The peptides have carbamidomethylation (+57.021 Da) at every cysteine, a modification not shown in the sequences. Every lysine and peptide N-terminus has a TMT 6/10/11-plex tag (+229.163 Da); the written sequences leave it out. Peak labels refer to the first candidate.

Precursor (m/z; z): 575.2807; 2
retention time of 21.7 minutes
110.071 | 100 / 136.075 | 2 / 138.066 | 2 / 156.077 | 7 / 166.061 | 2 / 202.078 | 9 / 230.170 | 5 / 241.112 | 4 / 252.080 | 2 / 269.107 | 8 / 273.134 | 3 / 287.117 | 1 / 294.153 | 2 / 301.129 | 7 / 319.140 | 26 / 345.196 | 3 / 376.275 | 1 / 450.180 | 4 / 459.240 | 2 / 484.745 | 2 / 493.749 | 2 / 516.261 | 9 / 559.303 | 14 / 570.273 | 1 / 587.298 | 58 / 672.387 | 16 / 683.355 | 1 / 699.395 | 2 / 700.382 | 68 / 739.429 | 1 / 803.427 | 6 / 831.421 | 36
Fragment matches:
  319.140 y2
  450.180 y3
  345.196 b1
  459.240 b2
  516.261 b3
  587.298 b4
  700.382 b5
  831.421 b6
  484.745 b7 2+
  301.129 y2-H2O
  570.273 b4-NH3
  683.355 b5-NH3
  559.303 a4
  672.387 a5
  803.427 a6
  241.112 internal MH-CO
  269.107 internal MH
  110.071 imm(H)
  136.075 imm(Y)
  230.170 intact tag
Candidate: DNGAIMHY, probability 99%
Modifications: only the fixed ones; Error: -1.6 ppm; Share of listed intensity explained: 91%; Backbone bonds with an ion: 7 of 7; Observed mass: 1148.547 Da; Peptide ends: one end was not made by the enzyme

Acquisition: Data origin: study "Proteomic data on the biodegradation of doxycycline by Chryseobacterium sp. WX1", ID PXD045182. The sample originates from Chryseobacterium sp. P567. Sample details: strain: WX1; material: cells; time: 24 h; medium: doxycycline degradation medium. Cleaved with trypsin. Tandem mass spectra were obtained on Orbitrap Exploris 480 by means of HCD fragmentation.